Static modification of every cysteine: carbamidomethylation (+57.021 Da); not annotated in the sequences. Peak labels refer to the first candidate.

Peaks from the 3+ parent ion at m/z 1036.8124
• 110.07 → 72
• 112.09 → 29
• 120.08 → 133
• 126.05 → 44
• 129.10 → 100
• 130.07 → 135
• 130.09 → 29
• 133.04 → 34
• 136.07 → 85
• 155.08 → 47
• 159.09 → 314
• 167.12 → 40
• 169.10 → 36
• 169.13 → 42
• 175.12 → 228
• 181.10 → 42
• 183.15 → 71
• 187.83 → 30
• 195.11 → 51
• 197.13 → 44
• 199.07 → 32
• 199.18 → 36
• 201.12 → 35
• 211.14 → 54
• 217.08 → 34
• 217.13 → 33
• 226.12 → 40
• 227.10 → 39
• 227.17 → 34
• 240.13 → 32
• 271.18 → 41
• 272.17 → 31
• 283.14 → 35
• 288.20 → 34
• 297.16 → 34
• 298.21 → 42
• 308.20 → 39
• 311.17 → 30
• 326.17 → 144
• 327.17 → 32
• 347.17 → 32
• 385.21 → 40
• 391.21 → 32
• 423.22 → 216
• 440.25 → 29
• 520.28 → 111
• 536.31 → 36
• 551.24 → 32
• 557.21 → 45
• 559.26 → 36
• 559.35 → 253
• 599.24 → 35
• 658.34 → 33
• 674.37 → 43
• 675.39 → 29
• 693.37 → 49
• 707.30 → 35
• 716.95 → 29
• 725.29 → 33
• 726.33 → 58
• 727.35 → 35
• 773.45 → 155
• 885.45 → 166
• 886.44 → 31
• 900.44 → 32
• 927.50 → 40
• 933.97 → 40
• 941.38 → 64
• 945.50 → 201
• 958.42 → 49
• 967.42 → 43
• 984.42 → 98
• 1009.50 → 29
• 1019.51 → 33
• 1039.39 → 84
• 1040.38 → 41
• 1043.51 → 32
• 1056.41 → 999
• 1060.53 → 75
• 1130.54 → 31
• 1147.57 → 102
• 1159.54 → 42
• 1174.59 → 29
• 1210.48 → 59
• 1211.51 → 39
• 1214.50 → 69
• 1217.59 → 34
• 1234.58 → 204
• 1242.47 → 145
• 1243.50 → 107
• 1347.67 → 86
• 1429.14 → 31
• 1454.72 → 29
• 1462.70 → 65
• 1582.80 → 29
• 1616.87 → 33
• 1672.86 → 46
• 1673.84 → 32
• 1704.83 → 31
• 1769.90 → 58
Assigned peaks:
y1 +R: 175.12
y2 +L: 288.20
y5 +ATV: 559.35
y6 +D: 674.37
y7 +V: 773.45
y9 +GD: 945.50
y10 +D: 1060.53
y11 +S: 1147.57
y12 +S: 1234.58
y13 +I: 1347.67
y14 +D: 1462.70
y16 +PL: 1672.86
y17 +P: 1769.90
y17++: 885.45
y18++ +P: 933.97
b3 +RYA: 391.21
b4 +C: 551.24
b6 +SS: 725.29
b8 +SE: 941.38
b9 +D: 1056.41
b10 +W: 1242.47
y2-NH3: 271.18
y9-H2O: 927.50
y10-NH3: 1043.51
y11-NH3: 1130.54
y12-NH3: 1217.59
b6-H2O: 707.30
b9-NH3: 1039.39
int(PP-CO): 167.12
int(PL-CO): 183.15
int(PP): 195.11
int(SE-H2O): 199.07
int(IS): 201.12
int(PL): 211.14
int(SE): 217.08
int(PPL): 308.20
int(PLD): 326.17
int(PPLD): 423.22
int(PPPLD): 520.28
int(PPLDI): 536.31
immonium R-NH3: 112.09
immonium C(cam): 133.04
immonium Y: 136.07
immonium W: 159.09
Proposed sequence: RYACSSSEDWPPPLDISSDGDVDATVLR
Confidence: firm
Elemental formula: C132H202N36O49S | Calculated monoisotopic mass: 3107.4142 Da | Mass error: +0.4 ppm | Intensity explained: 65%

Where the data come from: Sample conditions: run type: standard. Note that fragmentation was by HCD. No biological sample was used; the peptides were synthesised.